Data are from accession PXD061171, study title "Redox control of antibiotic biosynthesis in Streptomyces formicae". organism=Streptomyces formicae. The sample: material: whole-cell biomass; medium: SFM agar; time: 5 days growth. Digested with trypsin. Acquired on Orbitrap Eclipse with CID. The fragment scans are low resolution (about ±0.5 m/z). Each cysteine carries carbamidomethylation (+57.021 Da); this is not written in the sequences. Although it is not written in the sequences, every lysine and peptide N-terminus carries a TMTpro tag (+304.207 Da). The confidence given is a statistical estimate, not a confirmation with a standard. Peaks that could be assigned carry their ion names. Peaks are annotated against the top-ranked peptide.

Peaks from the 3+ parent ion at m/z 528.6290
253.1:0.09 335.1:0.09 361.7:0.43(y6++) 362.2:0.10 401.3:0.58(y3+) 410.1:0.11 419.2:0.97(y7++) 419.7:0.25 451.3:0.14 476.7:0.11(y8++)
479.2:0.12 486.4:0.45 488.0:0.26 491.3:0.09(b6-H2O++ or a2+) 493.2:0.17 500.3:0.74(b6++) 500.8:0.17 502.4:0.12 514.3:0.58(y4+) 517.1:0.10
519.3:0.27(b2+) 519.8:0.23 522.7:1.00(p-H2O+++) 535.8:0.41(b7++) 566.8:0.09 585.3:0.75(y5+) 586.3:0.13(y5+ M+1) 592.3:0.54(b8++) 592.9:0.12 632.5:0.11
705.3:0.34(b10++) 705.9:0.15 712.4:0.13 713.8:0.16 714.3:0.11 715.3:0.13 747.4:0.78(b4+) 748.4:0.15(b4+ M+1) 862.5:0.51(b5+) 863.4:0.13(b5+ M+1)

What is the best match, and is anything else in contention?
TLLDDHALPER
Posterior probability: 0.99